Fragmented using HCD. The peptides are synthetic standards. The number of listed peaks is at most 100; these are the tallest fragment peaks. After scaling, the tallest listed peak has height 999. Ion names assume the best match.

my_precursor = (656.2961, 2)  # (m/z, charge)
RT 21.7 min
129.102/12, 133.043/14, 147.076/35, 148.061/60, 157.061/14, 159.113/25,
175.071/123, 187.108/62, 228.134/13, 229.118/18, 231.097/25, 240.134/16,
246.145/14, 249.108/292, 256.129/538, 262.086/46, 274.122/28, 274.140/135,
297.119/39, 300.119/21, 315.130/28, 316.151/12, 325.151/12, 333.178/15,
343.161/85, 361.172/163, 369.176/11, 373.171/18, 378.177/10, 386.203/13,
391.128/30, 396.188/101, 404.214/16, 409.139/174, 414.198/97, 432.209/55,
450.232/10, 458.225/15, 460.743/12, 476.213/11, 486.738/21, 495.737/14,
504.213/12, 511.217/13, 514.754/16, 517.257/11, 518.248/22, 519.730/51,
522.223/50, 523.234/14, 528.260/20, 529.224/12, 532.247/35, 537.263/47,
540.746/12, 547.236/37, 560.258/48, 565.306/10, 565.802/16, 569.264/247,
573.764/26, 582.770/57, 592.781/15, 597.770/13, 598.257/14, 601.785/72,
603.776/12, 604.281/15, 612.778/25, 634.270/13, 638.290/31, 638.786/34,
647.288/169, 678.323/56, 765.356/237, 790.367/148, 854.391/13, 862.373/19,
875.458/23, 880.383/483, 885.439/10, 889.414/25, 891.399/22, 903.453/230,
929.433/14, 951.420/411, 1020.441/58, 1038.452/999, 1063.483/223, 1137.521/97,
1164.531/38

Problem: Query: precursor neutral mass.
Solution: In daltons, 1310.578, from (m/z − 1.00728) × 2.

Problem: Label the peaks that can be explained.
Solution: immonium C(cam) (133.043), a2 (147.076), y1 (148.061), b2-H2O (157.061), int. SV-CO (159.113), b2 (175.071), int. SV (187.108), y2-H2O (231.097), a3 (246.145), y2 (249.108), b3-H2O (256.129), int. C(cam)T (262.086), int. IC(cam) (274.122), b3 (274.140), a4 (333.178), b4-H2O (343.161), b4 (361.172), int. VSAD (373.171), y3-H2O (391.128), a5 (404.214), y3 (409.139), b5-H2O (414.198), b5 (432.209), y8²⁺ (476.213), y4-H2O (504.213), y9-NH3²⁺ (511.217), int. SRIC(cam) (517.257), y9²⁺ (519.730), y4 (522.223), b6-H2O (529.224), b10²⁺ (532.247), b6 (547.236), y10-H2O²⁺ (560.258), y10²⁺ (569.264), b11-H2O²⁺ (573.764), b11²⁺ (582.770), y11-H2O²⁺ (603.776), y11-H2O²⁺ 13C (604.281), y11²⁺ (612.778), b7 (634.270), p-H2O²⁺ (647.288), y5 (678.323), y6 (765.356), b8 (790.367), y7-H2O (862.373), a9 (875.458), y7 (880.383), b9-H2O (885.439), b9 (903.453), y8 (951.420), y9-H2O (1020.441), y9 (1038.452), b10 (1063.483), y10 (1137.521), b11 (1164.531)

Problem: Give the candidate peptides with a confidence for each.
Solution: SSVSADSRIC(cam)TE (near certain, 99%)

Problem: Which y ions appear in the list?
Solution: y1, y2, y3, y4, y5, y6, y7, y8, y9, y10 and y11.

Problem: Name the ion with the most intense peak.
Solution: Ion y9 is the peak at m/z 1038.452: the last 9 residues (SADSRICTE), charge 1+.